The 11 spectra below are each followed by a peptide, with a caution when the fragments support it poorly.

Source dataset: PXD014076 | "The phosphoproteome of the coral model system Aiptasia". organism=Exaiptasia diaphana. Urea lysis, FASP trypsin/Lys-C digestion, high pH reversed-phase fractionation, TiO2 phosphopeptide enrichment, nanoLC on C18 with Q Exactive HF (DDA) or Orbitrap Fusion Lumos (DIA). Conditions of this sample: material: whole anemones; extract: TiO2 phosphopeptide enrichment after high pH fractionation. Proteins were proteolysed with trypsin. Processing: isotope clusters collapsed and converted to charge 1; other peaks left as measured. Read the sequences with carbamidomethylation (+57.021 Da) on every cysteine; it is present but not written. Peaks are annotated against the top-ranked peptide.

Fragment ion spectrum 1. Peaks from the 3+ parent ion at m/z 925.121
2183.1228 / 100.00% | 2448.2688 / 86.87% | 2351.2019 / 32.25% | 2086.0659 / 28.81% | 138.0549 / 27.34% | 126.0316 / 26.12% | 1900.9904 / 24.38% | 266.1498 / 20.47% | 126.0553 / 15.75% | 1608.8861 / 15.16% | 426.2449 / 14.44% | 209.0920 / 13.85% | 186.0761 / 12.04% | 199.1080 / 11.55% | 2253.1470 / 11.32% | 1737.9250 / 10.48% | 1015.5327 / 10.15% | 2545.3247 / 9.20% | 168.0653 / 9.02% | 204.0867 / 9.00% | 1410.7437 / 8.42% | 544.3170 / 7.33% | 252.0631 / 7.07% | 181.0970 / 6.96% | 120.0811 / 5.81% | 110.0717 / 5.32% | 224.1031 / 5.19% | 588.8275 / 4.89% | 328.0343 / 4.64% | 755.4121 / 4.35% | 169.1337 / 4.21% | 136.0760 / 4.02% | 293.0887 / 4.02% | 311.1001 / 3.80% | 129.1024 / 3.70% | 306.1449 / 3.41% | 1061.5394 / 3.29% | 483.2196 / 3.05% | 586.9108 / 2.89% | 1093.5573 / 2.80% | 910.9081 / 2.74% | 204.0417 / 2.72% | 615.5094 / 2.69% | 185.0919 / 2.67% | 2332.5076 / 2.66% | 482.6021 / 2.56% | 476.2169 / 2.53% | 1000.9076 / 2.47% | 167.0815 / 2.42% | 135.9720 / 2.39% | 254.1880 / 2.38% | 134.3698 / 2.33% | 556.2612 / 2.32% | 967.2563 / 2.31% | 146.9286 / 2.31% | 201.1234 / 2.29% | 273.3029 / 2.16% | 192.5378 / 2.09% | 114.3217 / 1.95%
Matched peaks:
426.2449 y4
588.8275 y11²⁺
1410.7437 y13 +SF
1608.8861 y15 +VV
1737.9250 y16 +E
1900.9904 y17 +Y
2086.0659 y19 +GQ
2183.1228 y20 +P
2351.2019 y22-H3PO4
2448.2688 y23-H3PO4
2545.3247 y24-H3PO4
209.0920 b2-H2O
306.1449 b3-H2O
199.1080 a2
201.1234 internal IS
120.0811 imm. F
136.0760 imm. Y
Ranking:
- EPPVS[+79.9663]PGQYEVVSFPARPISEGPPR selected as M+1 (prob. 0.98)
Modifications: phosphorylation on S5

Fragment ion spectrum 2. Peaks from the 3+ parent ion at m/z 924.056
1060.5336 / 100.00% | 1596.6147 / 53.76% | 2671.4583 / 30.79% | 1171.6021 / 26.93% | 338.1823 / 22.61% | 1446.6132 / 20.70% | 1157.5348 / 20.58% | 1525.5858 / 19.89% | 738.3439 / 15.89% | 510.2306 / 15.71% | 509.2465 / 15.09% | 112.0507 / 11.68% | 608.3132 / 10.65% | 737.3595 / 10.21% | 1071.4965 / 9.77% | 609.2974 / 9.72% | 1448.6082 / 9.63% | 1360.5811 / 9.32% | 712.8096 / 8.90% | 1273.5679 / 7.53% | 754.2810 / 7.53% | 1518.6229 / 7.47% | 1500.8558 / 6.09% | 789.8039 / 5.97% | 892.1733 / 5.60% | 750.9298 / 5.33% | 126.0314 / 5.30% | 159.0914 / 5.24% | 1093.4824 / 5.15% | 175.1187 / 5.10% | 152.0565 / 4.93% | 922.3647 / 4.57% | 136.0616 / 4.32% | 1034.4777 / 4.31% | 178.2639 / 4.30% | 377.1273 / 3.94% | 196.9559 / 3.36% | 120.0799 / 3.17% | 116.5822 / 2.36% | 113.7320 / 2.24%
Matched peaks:
175.1187 y1 +R
338.1823 y2 +Y
510.2306 y4 +GN[+0.9840]
609.2974 y5 +V
738.3439 y6 +E
1360.5811 y11
1071.4965 b10
377.1273 internal SSDS
120.0799 imm. F
159.0914 imm. W
Ranking:
- ETPKGSDENLT[+79.9663]ASSDSFWEVGN[+0.9840]YR (prob. 0.85)
Modifications: phosphorylation on T11 and deamidation on N22

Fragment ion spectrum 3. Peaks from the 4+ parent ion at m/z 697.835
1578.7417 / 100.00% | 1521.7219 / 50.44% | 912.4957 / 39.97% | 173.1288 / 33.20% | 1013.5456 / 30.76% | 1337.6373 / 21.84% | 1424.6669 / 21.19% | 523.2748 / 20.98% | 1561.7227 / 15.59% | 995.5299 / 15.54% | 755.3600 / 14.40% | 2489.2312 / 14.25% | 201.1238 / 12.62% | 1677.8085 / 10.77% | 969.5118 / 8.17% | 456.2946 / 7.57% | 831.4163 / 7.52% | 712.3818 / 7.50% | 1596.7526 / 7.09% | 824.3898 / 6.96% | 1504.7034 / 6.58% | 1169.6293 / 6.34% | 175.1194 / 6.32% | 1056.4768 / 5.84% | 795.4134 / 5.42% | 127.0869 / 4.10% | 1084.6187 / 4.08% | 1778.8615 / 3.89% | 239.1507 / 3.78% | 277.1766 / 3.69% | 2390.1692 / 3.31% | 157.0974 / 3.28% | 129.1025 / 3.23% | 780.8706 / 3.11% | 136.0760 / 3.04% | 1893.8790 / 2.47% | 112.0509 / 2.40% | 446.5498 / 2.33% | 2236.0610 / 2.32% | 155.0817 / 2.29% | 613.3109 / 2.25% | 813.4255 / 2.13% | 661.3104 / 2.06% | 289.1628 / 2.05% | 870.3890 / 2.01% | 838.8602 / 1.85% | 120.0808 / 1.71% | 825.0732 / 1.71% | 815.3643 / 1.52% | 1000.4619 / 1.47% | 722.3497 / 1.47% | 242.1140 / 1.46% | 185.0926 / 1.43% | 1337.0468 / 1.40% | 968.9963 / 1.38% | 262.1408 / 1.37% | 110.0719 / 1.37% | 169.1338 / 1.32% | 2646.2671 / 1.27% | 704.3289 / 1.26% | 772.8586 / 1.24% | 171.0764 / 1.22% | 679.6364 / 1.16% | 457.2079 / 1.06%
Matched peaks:
175.1194 y1 +R
289.1628 y2 +N
523.2748 y4 +PH
262.1408 y4²⁺
838.8602 y14²⁺
201.1238 b2 +SL
456.2946 b4 +VR
277.1766 b5²⁺ +P
912.4957 b8 +PFD
1013.5456 b9 +T
1169.6293 b11 +VG
755.3600 y6-H3PO4
870.3890 y7-H3PO4
1337.6373 y11-H3PO4
1424.6669 y12-H3PO4
1521.7219 y13-H3PO4
1578.7417 y14-H3PO4
1677.8085 y15-H3PO4
1778.8615 y16-H3PO4
1893.8790 y17-H3PO4
995.5299 b9-H2O
173.1288 a2
127.0869 internal GP-CO
129.1025 internal VG-CO
155.0817 internal GP
157.0974 internal VG
185.0926 internal PS
242.1140 internal GPS
457.2079 internal PPFD
110.0719 imm. H
120.0808 imm. F
136.0760 imm. Y
Ranking:
- SLVRPPFDTVGPSPVRDDYS[+79.9663]PHNR (prob. 0.98)
Modifications: phosphorylation on S20; Peptide ends: one end was not made by the enzyme

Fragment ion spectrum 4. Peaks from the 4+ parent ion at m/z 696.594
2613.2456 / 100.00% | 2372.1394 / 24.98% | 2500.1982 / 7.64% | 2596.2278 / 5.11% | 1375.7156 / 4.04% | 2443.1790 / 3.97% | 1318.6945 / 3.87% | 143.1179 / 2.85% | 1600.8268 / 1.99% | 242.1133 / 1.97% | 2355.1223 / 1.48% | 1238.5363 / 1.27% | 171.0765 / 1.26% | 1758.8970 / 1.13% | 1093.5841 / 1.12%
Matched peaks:
1093.5841 y11
1318.6945 y13 +PQ
1375.7156 y14 +G
1600.8268 y16 +PQ
1758.8970 y18 +TG
2372.1394 y24
2443.1790 y25 +A
2500.1982 y26 +G
2613.2456 y27 +P[+15.9949]
2355.1223 y24-NH3
2596.2278 y27-NH3
143.1179 a2
171.0765 internal P[+15.9949]G
242.1133 internal P[+15.9949]GA
Ranking:
- GLP[+15.9949]GAP[+15.9949]GDRGDTGPQGPQGPQGPVGRP[+15.9949]GR (prob. 0.35)

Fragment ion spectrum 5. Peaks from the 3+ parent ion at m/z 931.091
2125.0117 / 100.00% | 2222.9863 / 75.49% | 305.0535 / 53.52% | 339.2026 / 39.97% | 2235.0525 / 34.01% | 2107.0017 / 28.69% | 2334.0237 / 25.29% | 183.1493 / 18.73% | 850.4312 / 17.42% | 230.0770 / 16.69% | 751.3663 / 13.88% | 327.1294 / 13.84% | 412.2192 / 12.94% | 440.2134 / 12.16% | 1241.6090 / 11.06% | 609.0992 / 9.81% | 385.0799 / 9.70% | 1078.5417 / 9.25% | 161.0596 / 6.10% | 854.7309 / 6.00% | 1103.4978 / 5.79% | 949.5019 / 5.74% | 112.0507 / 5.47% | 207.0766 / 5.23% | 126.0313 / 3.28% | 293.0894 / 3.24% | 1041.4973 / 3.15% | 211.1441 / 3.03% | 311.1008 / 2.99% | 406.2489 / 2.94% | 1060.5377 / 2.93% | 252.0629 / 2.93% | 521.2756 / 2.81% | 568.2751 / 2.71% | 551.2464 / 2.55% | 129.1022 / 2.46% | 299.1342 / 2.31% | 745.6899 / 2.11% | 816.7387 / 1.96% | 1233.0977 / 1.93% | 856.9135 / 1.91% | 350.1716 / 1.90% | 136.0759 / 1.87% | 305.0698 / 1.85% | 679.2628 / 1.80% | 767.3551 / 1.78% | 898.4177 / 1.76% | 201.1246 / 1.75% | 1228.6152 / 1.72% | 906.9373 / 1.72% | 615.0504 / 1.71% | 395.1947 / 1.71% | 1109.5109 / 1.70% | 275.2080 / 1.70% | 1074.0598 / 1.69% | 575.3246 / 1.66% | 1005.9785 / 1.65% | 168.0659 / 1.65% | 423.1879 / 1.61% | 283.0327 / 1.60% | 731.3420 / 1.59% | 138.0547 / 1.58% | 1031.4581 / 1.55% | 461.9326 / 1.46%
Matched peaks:
275.2080 y2 +KK
406.2489 y3 +M
521.2756 y4 +D
751.3663 y6 +TE
850.4312 y7 +V
949.5019 y8 +V
1078.5417 y9 +E
1241.6090 y10 +Y
2222.9863 y20
230.0770 b2 +DN
327.1294 b3 +P
440.2134 b4 +I
568.2751 b5 +Q
129.1022 y1-H2O
1060.5377 y9-H2O
906.9373 y17-H3PO4²⁺
2125.0117 y20-H3PO4
2334.0237 y21-NH3
423.1879 b4-NH3
551.2464 b5-NH3
299.1342 a3
412.2192 a4
183.1493 internal PI-CO
201.1246 internal VT
211.1441 internal PI
339.2026 internal PIQ
136.0759 imm. Y
Ranking:
- DNPIQPSQTS[+79.9663]SGSGLYEVVTEDMKK selected as M+1 (prob. 0.30)
- DNPIQPSQTSSGS[+79.9663]GLYEVVTEDMKK selected as M+1 (prob. 0.25)
- DNPIQPSQTSS[+79.9663]GSGLYEVVTEDMKK selected as M+1 (prob. 0.25)
- DNPIQPSQT[+79.9663]SSGSGLYEVVTEDMKK selected as M+1 (prob. 0.15)
The peaks do not settle the modification site.

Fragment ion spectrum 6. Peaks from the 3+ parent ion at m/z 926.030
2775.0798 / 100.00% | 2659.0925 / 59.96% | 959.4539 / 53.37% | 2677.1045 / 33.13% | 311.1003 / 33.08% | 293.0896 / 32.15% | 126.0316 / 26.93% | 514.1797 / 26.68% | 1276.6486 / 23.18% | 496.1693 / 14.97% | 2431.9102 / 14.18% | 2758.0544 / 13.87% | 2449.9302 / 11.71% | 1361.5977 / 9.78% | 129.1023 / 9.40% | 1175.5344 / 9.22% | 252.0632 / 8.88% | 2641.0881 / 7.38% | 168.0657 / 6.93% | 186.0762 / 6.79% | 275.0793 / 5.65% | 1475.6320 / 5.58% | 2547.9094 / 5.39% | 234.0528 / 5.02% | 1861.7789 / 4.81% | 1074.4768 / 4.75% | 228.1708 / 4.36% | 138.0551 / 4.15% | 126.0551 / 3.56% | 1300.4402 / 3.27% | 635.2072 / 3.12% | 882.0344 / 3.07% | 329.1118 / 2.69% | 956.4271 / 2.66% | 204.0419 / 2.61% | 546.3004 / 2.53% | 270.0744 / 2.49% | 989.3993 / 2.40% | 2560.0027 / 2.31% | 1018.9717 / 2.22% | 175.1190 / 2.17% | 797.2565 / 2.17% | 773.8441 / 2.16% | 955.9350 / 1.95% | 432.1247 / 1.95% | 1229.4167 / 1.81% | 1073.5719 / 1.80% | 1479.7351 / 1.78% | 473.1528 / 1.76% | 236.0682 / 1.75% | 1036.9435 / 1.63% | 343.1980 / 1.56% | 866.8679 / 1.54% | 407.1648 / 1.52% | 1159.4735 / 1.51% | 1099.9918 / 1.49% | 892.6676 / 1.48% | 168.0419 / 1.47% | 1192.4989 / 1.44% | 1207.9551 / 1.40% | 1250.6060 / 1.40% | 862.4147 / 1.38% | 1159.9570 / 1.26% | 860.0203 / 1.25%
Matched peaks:
175.1190 y1 +R
546.3004 y4 +NKE
862.4147 y7 +NSD
959.4539 y8 +P
1074.4768 y9 +D
1175.5344 y10 +T
1361.5977 y12 +GE
1475.6320 y13 +N
773.8441 y14²⁺ +A
866.8679 y16²⁺ +GE
1861.7789 y17 +E
2547.9094 y23
228.1708 b2 +VK
343.1980 b3 +D
1229.4167 b11
1300.4402 b12 +A
1207.9551 y22-H2O²⁺
2449.9302 y23-H3PO4
2775.0798 precursor
Ranking:
- VKDS[+79.9663]SSDDEGEANGETDPNSDNKER selected as M+1 (prob. 0.40)
- VKDSSS[+79.9663]DDEGEANGETDPNSDNKER selected as M+1 (prob. 0.30)
- VKDSS[+79.9663]SDDEGEANGETDPNSDNKER selected as M+1 (prob. 0.25)
The peaks do not settle the modification site.

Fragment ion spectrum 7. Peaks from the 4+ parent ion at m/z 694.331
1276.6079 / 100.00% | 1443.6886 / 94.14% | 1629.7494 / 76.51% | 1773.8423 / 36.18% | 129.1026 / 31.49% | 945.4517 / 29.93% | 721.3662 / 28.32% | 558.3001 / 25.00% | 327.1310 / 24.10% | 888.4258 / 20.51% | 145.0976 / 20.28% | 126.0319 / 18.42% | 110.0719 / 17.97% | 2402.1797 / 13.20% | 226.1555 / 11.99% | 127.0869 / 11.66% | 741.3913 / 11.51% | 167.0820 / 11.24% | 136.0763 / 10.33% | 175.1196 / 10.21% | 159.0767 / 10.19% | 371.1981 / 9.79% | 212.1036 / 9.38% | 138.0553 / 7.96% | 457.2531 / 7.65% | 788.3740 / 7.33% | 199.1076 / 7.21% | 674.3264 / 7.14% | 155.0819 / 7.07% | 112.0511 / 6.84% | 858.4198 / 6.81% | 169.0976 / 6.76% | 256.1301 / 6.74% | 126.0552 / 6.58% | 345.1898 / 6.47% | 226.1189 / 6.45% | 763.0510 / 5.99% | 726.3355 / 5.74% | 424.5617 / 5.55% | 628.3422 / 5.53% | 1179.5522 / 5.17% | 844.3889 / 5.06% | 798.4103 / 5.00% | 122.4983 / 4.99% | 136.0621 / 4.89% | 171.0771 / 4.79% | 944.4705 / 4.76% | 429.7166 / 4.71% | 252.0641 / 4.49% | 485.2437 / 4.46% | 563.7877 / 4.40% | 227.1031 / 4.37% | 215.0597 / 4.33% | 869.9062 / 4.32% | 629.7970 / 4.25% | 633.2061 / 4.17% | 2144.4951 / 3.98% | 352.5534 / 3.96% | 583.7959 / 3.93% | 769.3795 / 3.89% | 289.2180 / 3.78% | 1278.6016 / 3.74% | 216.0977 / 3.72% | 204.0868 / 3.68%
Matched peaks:
175.1196 y1 +R
457.2531 y5
558.3001 y6 +T
721.3662 y7 +Y
858.4198 y8 +H
429.7166 y8²⁺
945.4517 y9 +S
1179.5522 y11 +AY
1276.6079 y12 +P
674.3264 y13²⁺ +A
788.3740 y15²⁺ +PM
159.0767 b2 +TG
256.1301 b3 +P
629.7970 y12-H2O²⁺
212.1036 internal GGP
216.0977 internal TGG
226.1189 internal GPA
110.0719 imm. H
136.0763 imm. Y
Ranking:
- TGPPPTAPKPSS[+79.9663]PMAPAYSHYTGGPAR selected as M+1 (prob. 0.70)
- TGPPPTAPKPS[+79.9663]SPMAPAYSHYTGGPAR selected as M+1 (prob. 0.15)
- TGPPPT[+79.9663]APKPSSPMAPAYSHYTGGPAR selected as M+1 (prob. 0.05)
The peaks do not settle the modification site.

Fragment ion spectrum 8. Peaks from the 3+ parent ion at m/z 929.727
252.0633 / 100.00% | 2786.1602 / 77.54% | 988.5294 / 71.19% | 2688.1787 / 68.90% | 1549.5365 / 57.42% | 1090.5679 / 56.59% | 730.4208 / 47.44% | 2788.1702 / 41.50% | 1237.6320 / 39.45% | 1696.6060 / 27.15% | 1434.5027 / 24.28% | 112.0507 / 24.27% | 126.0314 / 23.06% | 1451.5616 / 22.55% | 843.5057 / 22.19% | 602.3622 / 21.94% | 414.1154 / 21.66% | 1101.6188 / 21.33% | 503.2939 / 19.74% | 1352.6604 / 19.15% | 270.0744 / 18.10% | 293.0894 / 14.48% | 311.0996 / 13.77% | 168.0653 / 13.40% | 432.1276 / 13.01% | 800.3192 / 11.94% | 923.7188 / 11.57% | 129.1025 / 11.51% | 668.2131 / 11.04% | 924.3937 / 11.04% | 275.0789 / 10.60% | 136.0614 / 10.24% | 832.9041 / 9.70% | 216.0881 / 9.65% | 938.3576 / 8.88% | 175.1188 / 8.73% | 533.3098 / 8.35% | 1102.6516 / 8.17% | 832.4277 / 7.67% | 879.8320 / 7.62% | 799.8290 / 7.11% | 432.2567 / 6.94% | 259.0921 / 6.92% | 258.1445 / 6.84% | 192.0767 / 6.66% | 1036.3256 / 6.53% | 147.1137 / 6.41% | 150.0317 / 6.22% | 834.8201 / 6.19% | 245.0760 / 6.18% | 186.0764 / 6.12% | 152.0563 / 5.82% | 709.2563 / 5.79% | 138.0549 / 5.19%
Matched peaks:
175.1188 y1 +R
503.2939 y4 +NTL
602.3622 y5 +V
730.4208 y6 +Q
843.5057 y7 +L
1090.5679 y9 +CS
1237.6320 y10 +F
1352.6604 y11 +D
258.1445 b2 +KE
1036.3256 b8
1434.5027 b12
1549.5365 b13 +D
1696.6060 b14 +F
938.3576 b8-H3PO4
1451.5616 b13-H3PO4
879.8320 b15-H3PO4²⁺
923.7188 precursor-NH3³⁺
2786.1602 precursor
Ranking:
- KES[+79.9663]DDEHDSPDVDFCSLQVNTLR selected as M+1 (prob. 0.90)
- KESDDEHDS[+79.9663]PDVDFCSLQVNTLR selected as M+1 (prob. 0.10)
The peaks do not settle the modification site.
Modifications: phosphorylation on S3

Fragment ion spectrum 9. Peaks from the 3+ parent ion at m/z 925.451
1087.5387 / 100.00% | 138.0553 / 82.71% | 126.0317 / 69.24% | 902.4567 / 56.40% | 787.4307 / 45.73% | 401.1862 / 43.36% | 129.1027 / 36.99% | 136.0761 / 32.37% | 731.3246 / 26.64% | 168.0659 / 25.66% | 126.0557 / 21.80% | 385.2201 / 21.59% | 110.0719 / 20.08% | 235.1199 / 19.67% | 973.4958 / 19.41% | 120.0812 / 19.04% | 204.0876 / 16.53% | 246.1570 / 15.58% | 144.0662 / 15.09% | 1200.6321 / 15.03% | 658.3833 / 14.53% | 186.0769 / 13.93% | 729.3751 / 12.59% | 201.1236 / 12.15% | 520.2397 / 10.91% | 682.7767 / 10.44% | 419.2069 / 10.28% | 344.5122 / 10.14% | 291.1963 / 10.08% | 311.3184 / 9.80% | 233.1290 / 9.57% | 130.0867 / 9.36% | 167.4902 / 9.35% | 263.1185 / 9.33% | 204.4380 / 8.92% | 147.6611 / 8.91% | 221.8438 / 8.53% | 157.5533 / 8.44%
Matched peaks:
246.1570 y2 +AR
658.3833 y6
787.4307 y7 +E
902.4567 y8 +D
973.4958 y9 +A
1087.5387 y10 +N
1200.6321 y11 +I
385.2201 y7-H2O²⁺
136.0761 imm. Y
Ranking:
- KTS[+79.9663]TNLRAEYTDLINADEGLIEAR selected as M+1 (prob. 0.35)
- KTSTNLRAEYT[+79.9663]DLINADEGLIEAR selected as M+1 (prob. 0.15)
- KT[+79.9663]STNLRAEYTDLINADEGLIEAR selected as M+1 (prob. 0.15)
- KTSTNLRAEY[+79.9663]TDLINADEGLIEAR selected as M+1 (prob. 0.15)
The peaks do not settle the modification site.

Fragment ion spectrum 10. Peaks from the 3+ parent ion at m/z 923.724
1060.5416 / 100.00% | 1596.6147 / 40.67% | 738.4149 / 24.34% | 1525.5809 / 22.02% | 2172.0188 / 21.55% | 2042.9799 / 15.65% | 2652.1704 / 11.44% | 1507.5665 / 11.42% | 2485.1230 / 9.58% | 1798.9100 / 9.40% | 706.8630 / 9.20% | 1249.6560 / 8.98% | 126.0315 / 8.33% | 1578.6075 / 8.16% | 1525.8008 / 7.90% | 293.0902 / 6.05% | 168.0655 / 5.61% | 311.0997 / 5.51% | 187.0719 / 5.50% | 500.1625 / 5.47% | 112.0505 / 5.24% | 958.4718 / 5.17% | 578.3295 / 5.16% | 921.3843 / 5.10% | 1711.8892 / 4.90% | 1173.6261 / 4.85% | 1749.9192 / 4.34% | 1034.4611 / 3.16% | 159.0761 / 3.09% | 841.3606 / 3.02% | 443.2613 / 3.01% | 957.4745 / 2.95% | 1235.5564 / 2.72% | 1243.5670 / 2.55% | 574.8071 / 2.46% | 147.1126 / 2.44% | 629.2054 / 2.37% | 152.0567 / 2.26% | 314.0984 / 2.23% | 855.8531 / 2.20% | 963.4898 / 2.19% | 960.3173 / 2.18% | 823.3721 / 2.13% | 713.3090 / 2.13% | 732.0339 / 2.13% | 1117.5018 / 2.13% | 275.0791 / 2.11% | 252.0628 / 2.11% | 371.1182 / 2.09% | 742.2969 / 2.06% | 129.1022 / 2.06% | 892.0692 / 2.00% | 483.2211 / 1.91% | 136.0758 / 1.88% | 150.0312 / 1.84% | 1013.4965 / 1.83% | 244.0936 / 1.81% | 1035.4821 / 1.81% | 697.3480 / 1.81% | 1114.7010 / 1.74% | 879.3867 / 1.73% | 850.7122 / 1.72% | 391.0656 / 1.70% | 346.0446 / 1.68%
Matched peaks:
147.1126 y1 +K
443.2613 y4 +PAQ
738.4149 y7 +PPT
574.8071 y11²⁺
1249.6560 y12 +T
706.8630 y13²⁺ +Y
1525.8008 y14 +L
1711.8892 y15 +W
1798.9100 y16 +S
957.4745 y17²⁺ +D
2042.9799 y18 +E
2172.0188 y19 +E
187.0719 b2 +DA
129.1022 y1-H2O
2485.1230 y22-H3PO4
371.1182 b4-H3PO4
500.1625 b5-H3PO4
629.2054 b6-H3PO4
159.0761 a2
136.0758 imm. Y
Ranking:
- DADS[+79.9663]EEEDSWLYTSSVHPPTPAQK (prob. 0.99)
Modifications: phosphorylation on S4; Peptide ends: one end was not made by the enzyme

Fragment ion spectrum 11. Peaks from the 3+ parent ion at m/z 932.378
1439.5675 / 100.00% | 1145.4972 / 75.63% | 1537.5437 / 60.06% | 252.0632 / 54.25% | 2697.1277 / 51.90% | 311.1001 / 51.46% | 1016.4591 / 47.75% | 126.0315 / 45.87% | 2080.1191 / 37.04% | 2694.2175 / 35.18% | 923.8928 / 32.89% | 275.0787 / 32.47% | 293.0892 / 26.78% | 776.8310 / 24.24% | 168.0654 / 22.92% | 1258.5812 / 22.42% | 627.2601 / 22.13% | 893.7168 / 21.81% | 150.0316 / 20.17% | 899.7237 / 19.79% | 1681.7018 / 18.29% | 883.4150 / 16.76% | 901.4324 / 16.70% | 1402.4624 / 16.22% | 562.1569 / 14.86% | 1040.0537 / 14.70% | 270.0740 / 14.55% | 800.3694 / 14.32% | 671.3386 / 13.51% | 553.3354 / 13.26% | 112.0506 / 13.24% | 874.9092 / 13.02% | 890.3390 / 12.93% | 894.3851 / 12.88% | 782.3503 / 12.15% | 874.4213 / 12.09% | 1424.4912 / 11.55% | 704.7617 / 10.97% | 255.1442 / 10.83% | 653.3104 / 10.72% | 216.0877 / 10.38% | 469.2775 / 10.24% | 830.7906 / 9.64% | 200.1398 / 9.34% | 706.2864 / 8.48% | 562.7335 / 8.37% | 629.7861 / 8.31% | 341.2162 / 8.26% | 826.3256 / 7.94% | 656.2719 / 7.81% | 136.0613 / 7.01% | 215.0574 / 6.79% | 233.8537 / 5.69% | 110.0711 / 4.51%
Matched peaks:
255.1442 y2 +HV
469.2775 y4 +TL
671.3386 y6 +SD
800.3694 y7 +E
901.4324 y8 +T
1016.4591 y9 +D
1145.4972 y10 +E
1258.5812 y11 +I
629.7861 y11²⁺
653.3104 b5
782.3503 b6 +E
704.7617 b12²⁺
1537.5437 b13 +E
890.3390 b15²⁺ +IE
883.4150 y8-H2O
562.7335 b10-H3PO4²⁺
627.2601 b11-H3PO4²⁺
1439.5675 b13-H3PO4
776.8310 b14-H3PO4²⁺
1681.7018 b15-H3PO4
899.7237 precursor-H3PO4³⁺
110.0711 imm. H
Ranking:
- REHTEEGSES[+79.9663]EGEIEDTESDTLHV (prob. 0.50)
- REHTEEGS[+79.9663]ESEGEIEDTESDTLHV (prob. 0.45)
The peaks do not settle the modification site.